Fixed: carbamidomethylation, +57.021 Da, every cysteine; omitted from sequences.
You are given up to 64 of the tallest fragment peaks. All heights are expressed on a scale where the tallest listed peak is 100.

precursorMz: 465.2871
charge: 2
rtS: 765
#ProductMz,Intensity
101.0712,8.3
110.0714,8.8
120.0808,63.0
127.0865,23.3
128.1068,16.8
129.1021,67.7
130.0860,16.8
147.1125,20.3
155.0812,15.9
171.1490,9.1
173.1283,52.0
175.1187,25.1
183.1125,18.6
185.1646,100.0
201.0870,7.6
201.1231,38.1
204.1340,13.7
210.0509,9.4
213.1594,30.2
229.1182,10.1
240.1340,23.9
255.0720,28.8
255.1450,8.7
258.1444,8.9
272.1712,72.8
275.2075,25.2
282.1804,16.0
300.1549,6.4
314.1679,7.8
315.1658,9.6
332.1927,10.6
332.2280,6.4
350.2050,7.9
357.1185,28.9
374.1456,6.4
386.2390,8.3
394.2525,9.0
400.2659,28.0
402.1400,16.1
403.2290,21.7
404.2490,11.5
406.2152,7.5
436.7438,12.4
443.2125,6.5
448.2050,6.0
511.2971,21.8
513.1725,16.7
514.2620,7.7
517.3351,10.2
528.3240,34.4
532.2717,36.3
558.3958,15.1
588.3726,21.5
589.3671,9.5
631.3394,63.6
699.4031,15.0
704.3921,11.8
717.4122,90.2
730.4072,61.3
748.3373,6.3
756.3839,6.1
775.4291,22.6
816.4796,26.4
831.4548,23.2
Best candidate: LVEAIEKK - 0.99
Chemical formula: C42H76N10O13 | Mass error: +0.3 ppm | Share of listed intensity explained: 33% | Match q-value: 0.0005 | Taxon: Homo sapiens | Precursor neutral mass: 928.560 Da | Residues the ladder does not order: none
Explained peaks:
- 185.1646: a2
- 717.4122: y6
- 129.1021: y1-18
- 213.1594: b2
- 816.4796: y7
- 275.2075: y2
- 588.3726: y5
- 147.1125: y1
- 130.0860: y1-17
- 699.4031: y6-18
- 404.2490: y3
- 517.3351: y4
- 386.2390: y3-18
- 350.2050: y6-18^2
- 314.1679: internal-EAI
- 443.2125: internal-EAIE
- 300.1549: internal-VEA
Likely interfering peptide: VTVVEAQGK/2 at m/z 465.77, with b2 201.1231, y2 204.1340, y3 332.1927, y4 403.2290, y5 532.2717, y6 631.3394, y7 730.4072, y8 831.4548

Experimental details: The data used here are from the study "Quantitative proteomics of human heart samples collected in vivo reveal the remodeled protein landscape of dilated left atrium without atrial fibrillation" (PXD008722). Organism of origin: Homo sapiens. The sample: material: right atrium biopsy; clinical group: mitral valve regurgitation; fraction: 3. Proteolysis was carried out with trypsin. The mass spectrometer used was Q Exactive, with HCD as the fragmentation method.